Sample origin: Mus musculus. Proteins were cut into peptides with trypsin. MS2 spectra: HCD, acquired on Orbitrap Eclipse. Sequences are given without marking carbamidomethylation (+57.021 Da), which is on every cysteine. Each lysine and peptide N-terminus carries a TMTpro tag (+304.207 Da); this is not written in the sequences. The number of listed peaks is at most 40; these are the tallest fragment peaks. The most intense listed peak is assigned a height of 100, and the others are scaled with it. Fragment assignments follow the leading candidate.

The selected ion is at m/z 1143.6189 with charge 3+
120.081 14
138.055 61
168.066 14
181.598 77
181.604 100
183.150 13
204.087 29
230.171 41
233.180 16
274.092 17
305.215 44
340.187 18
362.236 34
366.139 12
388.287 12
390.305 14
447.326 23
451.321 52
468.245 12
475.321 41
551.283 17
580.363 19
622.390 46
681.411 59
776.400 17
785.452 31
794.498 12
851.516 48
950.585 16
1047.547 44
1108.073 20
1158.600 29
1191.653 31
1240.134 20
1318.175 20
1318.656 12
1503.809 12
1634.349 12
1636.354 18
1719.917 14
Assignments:
- immonium F, 120.081
- cleaved tag, 305.215
- PLE internal, 340.187
- b1, 362.236
- a2, 447.326
- y1, 451.321
- PLEQ internal, 468.245
- b2, 475.321
- y2, 580.363
- b3, 622.390
- y3, 681.411
- b10^2, 776.400
- b4, 785.452
- y4, 794.498
- y5, 851.516
- y6, 950.585
- b6, 1047.547
- b16^2, 1108.073
- b17^2, 1158.600
- y18^2, 1191.653
- b18^2, 1240.134
- b20^2, 1318.175
Best candidate: GLFYFDNSFRPVPLEQTYVGITEK - 0.99
Mods: only the fixed ones
Elemental formula: C149[13C]14H244N32[15N]4O44
Calculated mass: 3427.8313 Da
Mass error: +1.0 ppm
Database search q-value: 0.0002